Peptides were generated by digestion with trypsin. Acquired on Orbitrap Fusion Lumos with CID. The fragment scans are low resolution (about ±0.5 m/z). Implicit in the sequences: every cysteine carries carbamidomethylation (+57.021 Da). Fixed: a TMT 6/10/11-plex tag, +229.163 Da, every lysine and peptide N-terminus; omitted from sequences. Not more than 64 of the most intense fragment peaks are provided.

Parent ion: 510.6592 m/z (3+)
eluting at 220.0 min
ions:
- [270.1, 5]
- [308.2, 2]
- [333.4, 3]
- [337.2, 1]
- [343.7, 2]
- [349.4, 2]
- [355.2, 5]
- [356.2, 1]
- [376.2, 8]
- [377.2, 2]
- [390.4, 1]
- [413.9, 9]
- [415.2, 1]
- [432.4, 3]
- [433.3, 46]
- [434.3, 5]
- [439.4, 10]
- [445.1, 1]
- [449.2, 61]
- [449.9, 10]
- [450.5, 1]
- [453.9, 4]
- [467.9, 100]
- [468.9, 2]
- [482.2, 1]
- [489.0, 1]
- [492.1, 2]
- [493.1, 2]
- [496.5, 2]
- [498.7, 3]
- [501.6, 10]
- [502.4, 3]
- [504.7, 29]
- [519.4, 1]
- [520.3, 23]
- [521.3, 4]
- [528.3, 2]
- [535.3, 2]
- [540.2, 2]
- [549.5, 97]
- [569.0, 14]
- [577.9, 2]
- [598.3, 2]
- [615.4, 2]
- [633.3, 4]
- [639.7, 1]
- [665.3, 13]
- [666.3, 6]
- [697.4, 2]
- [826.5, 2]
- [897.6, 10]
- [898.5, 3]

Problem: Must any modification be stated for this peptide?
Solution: No, nothing to report.

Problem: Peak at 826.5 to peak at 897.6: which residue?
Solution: Observed difference: 71.1. Matching residue: alanine (A). Residue mass: 71.0.

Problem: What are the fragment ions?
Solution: y1 +K = 376.2, y2 +G = 433.3, y3 +S = 520.3, y4 +L = 633.3, b5 = 697.4, b6 +E = 826.5, b6++ = 413.9, b7 +A = 897.6, b7++ = 449.2, b9++ +LS = 549.5, b10++ +G = 577.9, y5-H2O++ = 343.7, b9-H2O++ = 540.2, b10-H2O++ = 569.0, p-H2O+++ = 504.7, y1 isotope = 377.2, y2 isotope = 434.3, y3 isotope = 521.3, b7 isotope = 898.5

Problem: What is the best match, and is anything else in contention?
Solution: ALAIVEALSGK
Reliability: almost certain

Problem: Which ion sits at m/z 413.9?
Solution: The identity of the m/z 413.9 peak is b6++: the first 6 residues (ALAIVE), charge 2+.

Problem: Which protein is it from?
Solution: Parkinson disease protein 7 homolog (Park7, O88767), residues 165 to 175.

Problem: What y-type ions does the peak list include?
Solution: y1, y2, y3 and y4.